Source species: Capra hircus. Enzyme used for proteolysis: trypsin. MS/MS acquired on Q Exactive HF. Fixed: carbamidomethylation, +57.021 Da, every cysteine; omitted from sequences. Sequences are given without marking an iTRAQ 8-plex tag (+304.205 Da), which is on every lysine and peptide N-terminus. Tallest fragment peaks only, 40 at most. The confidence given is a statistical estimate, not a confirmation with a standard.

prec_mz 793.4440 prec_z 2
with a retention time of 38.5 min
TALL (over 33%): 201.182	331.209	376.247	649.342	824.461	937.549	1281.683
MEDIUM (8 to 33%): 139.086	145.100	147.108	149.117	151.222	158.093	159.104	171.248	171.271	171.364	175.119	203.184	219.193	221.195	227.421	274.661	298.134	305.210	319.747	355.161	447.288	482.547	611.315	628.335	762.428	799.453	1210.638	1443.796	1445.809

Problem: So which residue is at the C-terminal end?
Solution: R, that is, arginine.

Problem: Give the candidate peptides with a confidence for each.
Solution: AASDLPVPAEGVR
Confidence: confident, 99%

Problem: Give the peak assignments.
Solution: 937.549 = y9; 649.342 = b4; 376.247 = b1; 331.209 = y3; 824.461 = y8; 175.119 = y1; 1210.638 = y12; 628.335 = y6; 611.315 = y6-NH3; 762.428 = b5; 305.210 = cleaved tag; 447.288 = b2; 355.161 = internal PAEG; 158.093 = y1-NH3

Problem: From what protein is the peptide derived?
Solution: Caldesmon 1 (A0A8C2NU39), residues 693 to 705; the same sequence is also encoded elsewhere (other genes: 8).